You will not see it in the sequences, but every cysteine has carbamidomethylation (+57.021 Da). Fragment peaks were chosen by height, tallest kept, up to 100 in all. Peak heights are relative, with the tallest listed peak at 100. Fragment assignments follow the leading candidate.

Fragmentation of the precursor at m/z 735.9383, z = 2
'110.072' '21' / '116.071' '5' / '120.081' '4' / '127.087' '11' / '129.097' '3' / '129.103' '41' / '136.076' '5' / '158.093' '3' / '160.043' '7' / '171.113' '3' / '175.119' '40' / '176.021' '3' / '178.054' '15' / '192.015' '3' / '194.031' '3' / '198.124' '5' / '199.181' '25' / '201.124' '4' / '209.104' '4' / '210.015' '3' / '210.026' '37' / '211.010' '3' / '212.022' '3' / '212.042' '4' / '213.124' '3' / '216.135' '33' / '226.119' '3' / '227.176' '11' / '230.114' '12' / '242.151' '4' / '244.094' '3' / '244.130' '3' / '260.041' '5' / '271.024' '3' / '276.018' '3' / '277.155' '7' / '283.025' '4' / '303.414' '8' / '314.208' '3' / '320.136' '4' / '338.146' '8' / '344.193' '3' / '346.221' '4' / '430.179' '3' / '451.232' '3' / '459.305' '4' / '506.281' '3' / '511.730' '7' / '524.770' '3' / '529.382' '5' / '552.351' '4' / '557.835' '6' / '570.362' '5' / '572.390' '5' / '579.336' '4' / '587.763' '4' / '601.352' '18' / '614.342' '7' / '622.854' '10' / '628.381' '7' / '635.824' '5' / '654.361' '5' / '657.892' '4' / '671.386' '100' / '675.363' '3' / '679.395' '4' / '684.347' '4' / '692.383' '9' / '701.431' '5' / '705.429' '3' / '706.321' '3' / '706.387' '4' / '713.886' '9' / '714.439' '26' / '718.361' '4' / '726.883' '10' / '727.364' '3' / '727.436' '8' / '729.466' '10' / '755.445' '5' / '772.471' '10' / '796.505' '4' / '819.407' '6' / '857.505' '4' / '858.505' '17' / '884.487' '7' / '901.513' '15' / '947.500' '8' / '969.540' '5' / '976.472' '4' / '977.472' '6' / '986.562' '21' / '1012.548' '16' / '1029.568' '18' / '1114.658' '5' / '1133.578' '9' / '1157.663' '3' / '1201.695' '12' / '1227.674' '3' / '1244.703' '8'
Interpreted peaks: 175.119 is y1 +R | 346.221 is y2 +K(+43.01) | 459.305 is y3 +I | 572.390 is y4 +I | 701.431 is y5 +E | 772.471 is y6 +A | 901.513 is y7 +E | 1029.568 is y8 +Q | 1157.663 is y9 +K | 579.336 is y9²⁺ | 1244.703 is y10 +S | 622.854 is y10²⁺ | 679.395 is y11²⁺ +I | 227.176 is b2 +LI | 314.208 is b3 +S | 570.362 is b5 +KQ | 158.093 is y1-NH3 | 755.445 is y6-NH3 | 884.487 is y7-NH3 | 506.281 is y8-H2O²⁺ | 1227.674 is y10-NH3 | 614.342 is y10-NH3²⁺ | 552.351 is b5-H2O | 199.181 is a2 | 344.193 is SKQ internal
Match: LISKQEAEIIK(+43.01)R
Conf.: probable, 90%
Mods: carbamylation on K11 | Monoisotopic mass: 1469.8566 Da | Precursor mass error: +3.7 ppm | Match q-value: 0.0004 | Taxon: Candidatus Nitrospira | Neutral mass: 1469.862 Da | Order not shown by the fragments: none

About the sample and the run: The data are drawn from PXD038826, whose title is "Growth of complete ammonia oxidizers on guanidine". Species: Candidatus Nitrospira inopinata. The proteins had been digested by trypsin. Note that the data were acquired on Q Exactive HF with HCD fragmentation.